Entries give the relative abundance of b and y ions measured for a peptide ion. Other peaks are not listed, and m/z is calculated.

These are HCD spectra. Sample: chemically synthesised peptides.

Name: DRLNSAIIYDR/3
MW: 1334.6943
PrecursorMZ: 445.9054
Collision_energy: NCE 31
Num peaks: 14
175.119 61 y1
283.650 1 y4(2+)
290.146 12 y2
340.192 2 y5(2+)
385.219 8 b3
453.209 94 y3
499.262 13 b4
566.293 100 y4
581.299 96 b10(2+)
586.294 59 b5
657.331 87 b6
679.377 65 y5
750.414 7 y6
770.416 35 b7

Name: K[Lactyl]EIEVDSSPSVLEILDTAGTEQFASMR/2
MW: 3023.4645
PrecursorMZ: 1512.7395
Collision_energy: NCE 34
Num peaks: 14
175.119 52 y1
330.166 100 b2
393.191 23 y3
443.250 50 b3
572.293 44 b4
611.297 18 y5
739.356 34 y6
1026.467 67 y9
1198.552 76 y11
1313.579 42 y12
1426.663 54 y13
1539.747 32 y14
1668.790 23 y15
1781.874 25 y16

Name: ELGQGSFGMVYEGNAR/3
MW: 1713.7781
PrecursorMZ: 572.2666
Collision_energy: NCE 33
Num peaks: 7
175.119 9 y1
243.134 3 b2
300.155 3 b3
428.214 3 b4
572.266 100 y10(2+)
572.267 100 b6
776.357 24 b8

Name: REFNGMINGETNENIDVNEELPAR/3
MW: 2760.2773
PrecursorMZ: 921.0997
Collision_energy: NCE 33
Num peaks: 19
175.119 52 y1
343.209 77 y3
456.293 29 y4
585.336 22 y5
604.284 11 b5
714.378 21 y6
735.324 28 b6
828.421 46 y7
848.408 42 b7
927.489 37 y8
962.451 43 b8
1019.473 22 b9
1042.516 100 y9
1148.515 30 b10
1155.600 21 y10
1249.563 21 b11
1269.643 35 y11
1398.686 16 y12
1606.691 12 b14

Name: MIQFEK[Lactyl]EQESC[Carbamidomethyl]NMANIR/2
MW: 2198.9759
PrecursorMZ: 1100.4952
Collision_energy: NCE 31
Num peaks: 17
175.119 100 y1
245.132 38 b2
288.203 34 y2
373.190 38 b3
402.246 30 y3
473.283 34 y4
520.259 9 b4
604.324 10 y5
649.301 2 b5
718.366 3 y6
741.816 4 b11(2+)
840.869 6 y13(2+)
849.417 8 b6
956.897 8 b15(2+)
978.460 11 b7
1235.561 12 b9
2025.871 6 b16

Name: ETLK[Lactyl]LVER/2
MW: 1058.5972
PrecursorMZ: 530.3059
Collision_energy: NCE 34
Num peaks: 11
175.119 60 y1
231.098 21 b2
304.162 23 y2
358.719 7 y5(2+)
378.729 2 b6(2+)
403.230 45 y3
415.261 2 y6(2+)
516.314 100 y4
716.430 69 y5
829.514 38 y6
930.562 3 y7